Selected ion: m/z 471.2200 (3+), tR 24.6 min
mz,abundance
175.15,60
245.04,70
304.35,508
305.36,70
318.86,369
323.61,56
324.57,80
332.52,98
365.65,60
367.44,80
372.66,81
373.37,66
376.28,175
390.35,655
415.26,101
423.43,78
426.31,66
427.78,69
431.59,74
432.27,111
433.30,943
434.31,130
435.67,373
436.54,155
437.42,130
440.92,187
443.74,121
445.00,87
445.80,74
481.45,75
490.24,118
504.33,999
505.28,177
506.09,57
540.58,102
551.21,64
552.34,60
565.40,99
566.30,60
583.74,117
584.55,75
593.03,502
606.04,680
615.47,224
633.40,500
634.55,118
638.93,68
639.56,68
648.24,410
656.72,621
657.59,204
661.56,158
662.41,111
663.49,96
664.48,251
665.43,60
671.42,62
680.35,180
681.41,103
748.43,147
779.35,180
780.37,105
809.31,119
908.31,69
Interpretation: VQH[+57.0215]ELDEAEER 60%; or VQHE[+57.0215]LDEAEER 15%
The fragments leave the site open.
Labelled peaks (best match): {"175.15": "y1", "304.35": "y2", "433.30": "y3", "504.33": "y4", "633.40": "y5", "748.43": "y6", "431.59": "y7^2", "593.03": "y9^2", "656.72": "y10^2", "551.21": "b4", "664.48": "b5", "779.35": "b6", "390.35": "b6^2", "490.24": "b8^2", "415.26": "y3-H2O", "481.45": "b8-H2O^2", "434.31": "y3 M+1", "505.28": "y4 M+1", "634.55": "y5 M+1", "665.43": "b5 M+1", "780.37": "b6 M+1"}

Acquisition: This sample is of Mus musculus origin. Conditions of this sample: material: heart ventricle lysate; treatment: no antibody (beads only). Cleavage enzyme: trypsin. The spectra come from LTQ Orbitrap Discovery, and fragmentation was by CID. The fragment scans are low resolution (about ±0.5 m/z).